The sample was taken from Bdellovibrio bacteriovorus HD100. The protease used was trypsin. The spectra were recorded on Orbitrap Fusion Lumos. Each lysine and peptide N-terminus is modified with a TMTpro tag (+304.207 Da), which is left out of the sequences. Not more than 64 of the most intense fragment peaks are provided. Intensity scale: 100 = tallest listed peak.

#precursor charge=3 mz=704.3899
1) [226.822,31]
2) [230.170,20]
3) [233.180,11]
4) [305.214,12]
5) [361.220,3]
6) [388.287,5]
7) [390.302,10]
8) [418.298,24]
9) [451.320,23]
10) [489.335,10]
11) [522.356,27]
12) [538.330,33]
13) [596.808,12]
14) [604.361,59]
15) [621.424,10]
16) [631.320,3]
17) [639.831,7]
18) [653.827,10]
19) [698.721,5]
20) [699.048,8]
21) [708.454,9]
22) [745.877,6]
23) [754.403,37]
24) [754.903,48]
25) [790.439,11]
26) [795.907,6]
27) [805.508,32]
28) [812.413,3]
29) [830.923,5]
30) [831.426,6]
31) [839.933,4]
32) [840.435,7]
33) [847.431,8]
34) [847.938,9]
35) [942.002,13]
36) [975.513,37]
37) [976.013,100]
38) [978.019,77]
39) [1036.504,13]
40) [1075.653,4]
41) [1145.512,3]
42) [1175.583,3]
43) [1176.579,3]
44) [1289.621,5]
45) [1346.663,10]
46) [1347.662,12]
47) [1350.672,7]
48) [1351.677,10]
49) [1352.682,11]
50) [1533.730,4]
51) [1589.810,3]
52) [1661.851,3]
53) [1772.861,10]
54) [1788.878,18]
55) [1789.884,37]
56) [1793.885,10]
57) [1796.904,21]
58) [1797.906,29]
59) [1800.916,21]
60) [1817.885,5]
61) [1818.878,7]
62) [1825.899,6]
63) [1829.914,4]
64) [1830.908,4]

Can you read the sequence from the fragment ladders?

The precursor's neutral mass is 2110.148 Da, given m/z 704.3899 and charge 3+.

y fragments, read from the C-terminus, starting with one water and one proton (19.018):
y1 451.320: +432.302 = K(+304.21)
y2 522.356: +71.036 = A
y3 621.424: +99.068 = V
y4 708.454: +87.030 = S
y5 805.508: +97.054 = P
y7 1075.653: +270.145 = tentatively N + R, order unknown
What is left from the last y ion to MH+: 1035.50 = unidentified residues

The b series is read from the N-terminus and starts from a proton (1.007):
b1 418.298: +417.291 = L/I with the terminal +304.21
b2 489.335: +71.037 = A
b3 604.361: +115.026 = D
b4 790.439: +186.078 = W
b6 1036.504: +246.065 = tentatively D + M, order unknown
b 1589.810: +553.306 = unidentified residues
Whole peptide (MH+, less water) minus the last b ion: 503.33 = tentatively A + K(+304.21), order unknown

What the steps support is LADW<gap 246.065><gap 270.145>PSVAK; they leave the rest open. Each L may be isoleucine.

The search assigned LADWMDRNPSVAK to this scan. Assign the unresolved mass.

- MD: calculated 246.067, observed 246.065
- RN: calculated 270.144, observed 270.145
Total: 2110.149 Da calculated, 2110.148 Da from the precursor.

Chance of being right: 0.99
Annotation:
451.32,y1
522.36,y2
621.42,y3
708.45,y4
805.51,y5
1075.65,y7
538.33,y7^2
754.40,y10^2
847.43,y12^2
418.30,b1
489.34,b2
604.36,b3
790.44,b4
1036.50,b6
596.81,b7^2
653.83,b8^2
745.88,b10^2
1589.81,b11
830.92,b12^2
1175.58,b7-NH3
1289.62,b8-NH3
390.30,a1
305.21,cleaved tag
754.90,y10^2 iso1
831.43,b12^2 iso1
847.94,y12^2 iso1
1176.58,b7-NH3 iso1